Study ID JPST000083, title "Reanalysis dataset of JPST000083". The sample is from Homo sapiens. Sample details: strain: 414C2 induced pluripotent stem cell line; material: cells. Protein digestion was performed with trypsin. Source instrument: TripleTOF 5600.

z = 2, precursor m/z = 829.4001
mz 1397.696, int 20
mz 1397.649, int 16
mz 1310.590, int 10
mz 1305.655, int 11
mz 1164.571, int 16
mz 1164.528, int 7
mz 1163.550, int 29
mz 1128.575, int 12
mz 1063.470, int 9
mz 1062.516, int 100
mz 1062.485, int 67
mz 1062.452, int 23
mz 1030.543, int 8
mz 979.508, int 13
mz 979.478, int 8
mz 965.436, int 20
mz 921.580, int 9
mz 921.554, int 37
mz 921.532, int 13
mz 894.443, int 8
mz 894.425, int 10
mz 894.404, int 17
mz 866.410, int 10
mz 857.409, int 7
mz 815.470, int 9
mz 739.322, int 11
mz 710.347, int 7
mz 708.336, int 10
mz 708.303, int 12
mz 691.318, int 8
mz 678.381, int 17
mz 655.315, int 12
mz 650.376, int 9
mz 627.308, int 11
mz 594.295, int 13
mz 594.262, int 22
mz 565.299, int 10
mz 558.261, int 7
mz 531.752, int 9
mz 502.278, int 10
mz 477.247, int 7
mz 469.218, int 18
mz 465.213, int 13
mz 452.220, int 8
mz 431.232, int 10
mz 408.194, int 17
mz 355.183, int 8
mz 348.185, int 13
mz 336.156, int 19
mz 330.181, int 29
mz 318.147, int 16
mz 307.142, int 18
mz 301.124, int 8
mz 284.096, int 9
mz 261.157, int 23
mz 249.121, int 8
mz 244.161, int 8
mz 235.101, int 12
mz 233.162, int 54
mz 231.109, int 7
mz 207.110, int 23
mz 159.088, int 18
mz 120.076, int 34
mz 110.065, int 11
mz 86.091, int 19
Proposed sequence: LFSFTPAWNWTC[Carbamidomethyl]K [0.99]
Modified residues: carbamidomethylation on C12; Molecular formula: C80H108N18O19S; Calculated mass: 1656.7759 Da; Precursor mass error: +5.9 ppm; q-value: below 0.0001; Precursor neutral mass: 1656.786 Da; Residues whose order the peaks leave open: L1-F2, C12-K13
Ions assigned:
- y2, 307.14
- y3, 408.19
- y4, 594.26
- y5, 708.30
- y6, 894.40
- y7, 965.44
- y8, 1062.49
- y8^2+, 531.75
- y9, 1163.55
- y10, 1310.59
- y11, 1397.65
- b2, 261.16
- b3, 348.19
- b3-H2O, 330.18
- b4-H2O, 477.25
- a2, 233.16
- internal SFT-H2O, 318.15
- internal SFT, 336.16
- internal PAWN, 469.22